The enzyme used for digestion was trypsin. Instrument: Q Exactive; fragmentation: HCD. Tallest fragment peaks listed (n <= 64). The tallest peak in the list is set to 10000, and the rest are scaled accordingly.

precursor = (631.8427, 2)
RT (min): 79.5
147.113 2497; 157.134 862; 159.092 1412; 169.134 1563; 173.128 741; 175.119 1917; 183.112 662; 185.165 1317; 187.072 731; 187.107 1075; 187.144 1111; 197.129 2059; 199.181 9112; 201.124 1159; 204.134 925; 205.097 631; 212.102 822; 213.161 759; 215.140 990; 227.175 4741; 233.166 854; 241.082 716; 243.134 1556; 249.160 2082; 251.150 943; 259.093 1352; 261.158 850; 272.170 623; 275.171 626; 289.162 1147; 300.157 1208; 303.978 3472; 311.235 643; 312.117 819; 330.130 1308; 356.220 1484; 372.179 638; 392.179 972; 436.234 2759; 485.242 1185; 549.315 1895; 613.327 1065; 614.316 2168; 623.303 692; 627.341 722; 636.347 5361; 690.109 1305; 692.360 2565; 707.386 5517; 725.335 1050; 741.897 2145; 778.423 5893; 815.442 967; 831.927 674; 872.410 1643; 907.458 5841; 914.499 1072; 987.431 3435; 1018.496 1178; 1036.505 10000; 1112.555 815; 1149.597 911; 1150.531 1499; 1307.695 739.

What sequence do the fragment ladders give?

The precursor is at m/z 631.8427, its charge is 2+, and its neutral mass is 1261.671 Da.

y series, C-terminal residue first, counted from water plus a proton (19.018):
y1 175.119: +156.101 = R
y2 289.162: +114.043 = N
y3 436.234: +147.072 = F
y4 549.315: +113.081 = L/I
y5 636.347: +87.032 = S
y6 707.386: +71.039 = A
y7 778.423: +71.037 = A
y8 907.458: +129.035 = E
y9 1036.505: +129.047 = E
y10 1149.597: +113.092 = L/I
Delta mass, final y ion to intact peptide (MH+): 113.08 = L/I

Reading the b ions from the N-terminus, with a proton (1.007) as the start:
b2 227.175: +226.168 = a mass that would fit L/I + L/I
b3 356.220: +129.045 = E
b? 627.341: +271.121 = a gap (could be D + R, in either order)

Record: peptide LLEEAASLFNR, matched; mass 1261.667 Da, calculated. These steps cannot tell L from I.

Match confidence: 99%
Assignments: [(173.128, "int. SL-CO"), (175.119, "y1"), (183.112, "int. SL-H2O"), (199.181, "a2"), (201.124, "int. SL"), (215.140, "int. LE-CO"), (227.175, "b2"), (233.166, "int. LF-CO"), (241.082, "int. EE-H2O"), (243.134, "int. LE"), (259.093, "int. EE"), (261.158, "int. LF"), (289.162, "y2"), (312.117, "int. EEA-H2O"), (330.130, "int. EEA"), (356.220, "b3"), (372.179, "int. LEE"), (436.234, "y3"), (549.315, "y4"), (627.341, "b6"), (636.347, "y5"), (707.386, "y6"), (778.423, "y7"), (907.458, "y8"), (1018.496, "y9-H2O"), (1036.505, "y9"), (1149.597, "y10")]